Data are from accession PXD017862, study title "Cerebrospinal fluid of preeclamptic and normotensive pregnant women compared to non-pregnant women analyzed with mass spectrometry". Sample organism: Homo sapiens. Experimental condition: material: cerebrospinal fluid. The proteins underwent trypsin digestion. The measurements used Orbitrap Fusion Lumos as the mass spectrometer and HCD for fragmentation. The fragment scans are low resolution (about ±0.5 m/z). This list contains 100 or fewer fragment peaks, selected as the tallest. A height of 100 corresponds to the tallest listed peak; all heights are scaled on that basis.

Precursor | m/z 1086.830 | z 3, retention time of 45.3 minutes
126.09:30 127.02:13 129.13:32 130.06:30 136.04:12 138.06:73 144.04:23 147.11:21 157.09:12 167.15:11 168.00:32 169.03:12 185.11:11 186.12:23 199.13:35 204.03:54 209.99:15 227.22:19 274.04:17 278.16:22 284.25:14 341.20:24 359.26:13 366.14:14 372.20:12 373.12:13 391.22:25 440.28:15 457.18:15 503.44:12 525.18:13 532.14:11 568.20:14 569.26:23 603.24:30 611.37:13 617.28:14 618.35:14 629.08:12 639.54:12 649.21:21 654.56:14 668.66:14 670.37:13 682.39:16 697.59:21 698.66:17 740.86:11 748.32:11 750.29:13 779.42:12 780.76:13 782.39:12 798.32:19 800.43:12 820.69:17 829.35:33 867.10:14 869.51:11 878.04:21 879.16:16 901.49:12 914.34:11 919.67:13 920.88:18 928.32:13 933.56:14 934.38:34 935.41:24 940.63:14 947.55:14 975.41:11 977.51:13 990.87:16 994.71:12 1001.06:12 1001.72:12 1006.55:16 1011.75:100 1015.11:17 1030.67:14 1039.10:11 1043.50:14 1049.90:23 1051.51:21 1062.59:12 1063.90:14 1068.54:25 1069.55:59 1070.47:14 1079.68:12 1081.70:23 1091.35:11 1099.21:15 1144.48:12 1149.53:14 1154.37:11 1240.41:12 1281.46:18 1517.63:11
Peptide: ILPHRPDNEESC[+57.0215]NSSEDESKWVEELMK
Posterior probability: 0.99
Alternatives: -
Explained intensity: 25%
Cleavages seen: 12 of 26
Source protein: Autotaxin (ENPP2, Q13822)
Location: 795-821
Taxon: Homo sapiens
Measured neutral mass: 3257.468 Da
Peak assignments: 147.11 is y1+, 278.16 is y2+, 391.22 is y3+, 649.21 is y5+, 748.32 is y6+, 934.38 is y7+, 1062.59 is y8+, 1149.53 is y9+, 1011.75 is y25+++, 227.22 is b2+, 617.28 is b5+, 829.35 is b7+, 990.87 is b17++, 1099.21 is b19++, 129.13 is y1-H2O+, 199.13 is a2+, 933.56 is b16++ or y23+++, 935.41 is y7+ M+1